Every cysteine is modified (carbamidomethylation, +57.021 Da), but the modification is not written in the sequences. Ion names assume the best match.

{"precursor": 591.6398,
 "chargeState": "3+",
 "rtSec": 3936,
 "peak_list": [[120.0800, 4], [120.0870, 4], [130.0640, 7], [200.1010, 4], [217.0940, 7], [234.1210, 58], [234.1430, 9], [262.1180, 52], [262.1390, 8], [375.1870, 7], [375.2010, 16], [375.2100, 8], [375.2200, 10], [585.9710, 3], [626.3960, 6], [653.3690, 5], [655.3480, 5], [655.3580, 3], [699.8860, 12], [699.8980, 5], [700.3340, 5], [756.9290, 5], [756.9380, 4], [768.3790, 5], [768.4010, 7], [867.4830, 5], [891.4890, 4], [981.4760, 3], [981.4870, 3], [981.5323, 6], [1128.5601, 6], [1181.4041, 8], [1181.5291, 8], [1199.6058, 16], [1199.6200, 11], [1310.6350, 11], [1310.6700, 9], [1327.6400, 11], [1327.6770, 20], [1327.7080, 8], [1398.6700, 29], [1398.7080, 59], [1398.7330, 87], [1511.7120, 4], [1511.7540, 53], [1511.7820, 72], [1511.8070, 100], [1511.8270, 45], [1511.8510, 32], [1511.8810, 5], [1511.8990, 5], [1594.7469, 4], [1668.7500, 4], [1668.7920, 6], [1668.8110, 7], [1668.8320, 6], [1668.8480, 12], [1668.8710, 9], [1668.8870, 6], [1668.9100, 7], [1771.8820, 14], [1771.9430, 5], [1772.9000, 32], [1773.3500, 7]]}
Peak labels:
m/z 120.0800: imm(F)
m/z 234.1210: a(2)
m/z 262.1180: b(2)
m/z 375.2010: b(3)
m/z 585.9710: prec-NH3^3+
m/z 653.3690: y(5)
m/z 655.3480: y(11)-H2O^2+
m/z 768.4010: y(6)
m/z 867.4830: y(7)
m/z 1128.5601: y(9)
m/z 1199.6200: y(10)
m/z 1310.6350: y(11)-NH3
m/z 1327.6770: y(11)
m/z 1398.7080: y(12)
m/z 1511.8070: y(13)
m/z 1772.9000: prec
Candidate sequences: {"NFLAQAFNVDHDIIR": 0.99}
Formula: C80H121N23O23; Monoisotopic mass: 1771.9006 Da; Share of listed intensity explained: 39%; Measured neutral mass: 1771.898 Da

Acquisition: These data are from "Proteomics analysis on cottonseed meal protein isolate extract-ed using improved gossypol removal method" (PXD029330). Organism(s): Gossypium hirsutum. The sample: material: cottonseed meal protein isolate; treatment: gossypol removal (phosphoric acid in ethanol). Digestion was done with trypsin. Mass spectrometer: TripleTOF 6600.